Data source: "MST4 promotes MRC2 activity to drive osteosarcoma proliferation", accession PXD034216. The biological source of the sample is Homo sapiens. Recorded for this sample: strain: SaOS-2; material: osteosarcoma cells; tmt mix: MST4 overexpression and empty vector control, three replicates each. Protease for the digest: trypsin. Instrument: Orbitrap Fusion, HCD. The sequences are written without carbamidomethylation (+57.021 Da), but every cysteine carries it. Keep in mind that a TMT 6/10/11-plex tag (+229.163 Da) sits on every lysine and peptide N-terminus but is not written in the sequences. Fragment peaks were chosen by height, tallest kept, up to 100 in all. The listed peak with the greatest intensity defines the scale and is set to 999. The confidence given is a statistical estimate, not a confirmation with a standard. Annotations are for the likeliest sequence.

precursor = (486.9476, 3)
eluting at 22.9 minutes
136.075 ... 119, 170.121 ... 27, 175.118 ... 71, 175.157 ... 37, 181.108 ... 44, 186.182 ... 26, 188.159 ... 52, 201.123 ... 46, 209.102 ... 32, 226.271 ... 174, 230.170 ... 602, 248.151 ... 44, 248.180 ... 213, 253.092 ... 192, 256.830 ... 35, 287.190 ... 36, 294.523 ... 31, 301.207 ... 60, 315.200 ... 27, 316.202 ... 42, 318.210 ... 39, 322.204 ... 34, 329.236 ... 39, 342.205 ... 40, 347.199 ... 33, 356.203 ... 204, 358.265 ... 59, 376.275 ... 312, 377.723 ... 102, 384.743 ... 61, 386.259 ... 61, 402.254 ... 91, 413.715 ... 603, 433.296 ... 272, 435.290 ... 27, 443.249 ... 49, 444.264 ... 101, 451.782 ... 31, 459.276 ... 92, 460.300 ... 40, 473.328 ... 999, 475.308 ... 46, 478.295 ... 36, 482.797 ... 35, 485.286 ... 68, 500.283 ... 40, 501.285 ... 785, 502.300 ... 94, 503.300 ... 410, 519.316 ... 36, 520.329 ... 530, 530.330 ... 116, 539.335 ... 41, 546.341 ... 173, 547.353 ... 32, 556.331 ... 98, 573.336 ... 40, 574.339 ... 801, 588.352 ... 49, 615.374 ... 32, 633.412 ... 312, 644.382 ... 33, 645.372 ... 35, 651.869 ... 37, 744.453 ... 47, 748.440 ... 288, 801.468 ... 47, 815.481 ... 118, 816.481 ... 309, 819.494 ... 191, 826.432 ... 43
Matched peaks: y1 376.275, y2 433.296, y3 520.329, y4 633.412, y5 748.440, y6^2 443.249, b1 301.207, b2 402.254, b3 503.300, b4 574.339, b5^2 356.203, b6 826.432, b6^2 413.715, y1-H2O 358.265, b3-H2O 485.286, b4-H2O 556.331, b5-H2O^2 347.199, a3 475.308, a4 546.341, internal AH-CO 181.108, internal LS 201.123, internal AH 209.102, internal HD 253.092, whole tag 230.170
Possible peptides:
1. ATTAHDLSGK (confidence 99%)
PTMs: only the fixed ones; Bonds covered: 9 of 9; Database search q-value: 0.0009; Taxon: Homo sapiens; Precursor neutral mass: 1457.821 Da; Residues whose order the peaks leave open: none